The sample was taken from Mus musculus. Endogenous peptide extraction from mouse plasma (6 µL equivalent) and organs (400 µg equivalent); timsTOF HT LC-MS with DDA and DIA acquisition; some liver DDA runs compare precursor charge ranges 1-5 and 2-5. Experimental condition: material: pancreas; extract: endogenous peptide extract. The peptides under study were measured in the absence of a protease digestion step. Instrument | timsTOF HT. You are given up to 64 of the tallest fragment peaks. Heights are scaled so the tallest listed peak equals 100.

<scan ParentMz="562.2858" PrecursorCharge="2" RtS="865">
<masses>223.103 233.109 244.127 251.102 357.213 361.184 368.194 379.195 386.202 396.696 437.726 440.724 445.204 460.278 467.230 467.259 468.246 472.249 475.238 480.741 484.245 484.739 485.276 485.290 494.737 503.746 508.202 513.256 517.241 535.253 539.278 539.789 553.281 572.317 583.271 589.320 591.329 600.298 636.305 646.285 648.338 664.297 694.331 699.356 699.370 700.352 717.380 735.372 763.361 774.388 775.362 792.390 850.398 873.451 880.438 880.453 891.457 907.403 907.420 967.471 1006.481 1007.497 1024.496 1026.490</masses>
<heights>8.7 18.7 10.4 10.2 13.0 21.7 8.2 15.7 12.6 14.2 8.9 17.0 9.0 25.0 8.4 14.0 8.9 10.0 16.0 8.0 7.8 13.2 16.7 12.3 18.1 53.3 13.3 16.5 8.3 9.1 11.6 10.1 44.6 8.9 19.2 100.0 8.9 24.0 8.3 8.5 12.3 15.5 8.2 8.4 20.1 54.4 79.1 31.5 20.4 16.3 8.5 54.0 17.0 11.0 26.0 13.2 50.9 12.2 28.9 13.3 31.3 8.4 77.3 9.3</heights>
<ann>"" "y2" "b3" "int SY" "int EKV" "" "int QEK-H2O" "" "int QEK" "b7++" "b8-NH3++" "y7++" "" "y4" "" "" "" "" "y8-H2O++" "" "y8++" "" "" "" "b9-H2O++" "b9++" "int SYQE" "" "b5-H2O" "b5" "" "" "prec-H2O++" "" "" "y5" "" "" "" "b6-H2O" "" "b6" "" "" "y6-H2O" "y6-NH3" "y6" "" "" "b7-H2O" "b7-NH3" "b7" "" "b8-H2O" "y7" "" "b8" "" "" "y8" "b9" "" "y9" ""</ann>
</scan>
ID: VGSYQEKVDV
P(correct): 99%
Modifications: none
Chemical formula: C49H78N12O18
Precursor error: +1.2 ppm
Matched intensity: 67%
Cleavages seen: 9 of 9
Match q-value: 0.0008
Species: Mus musculus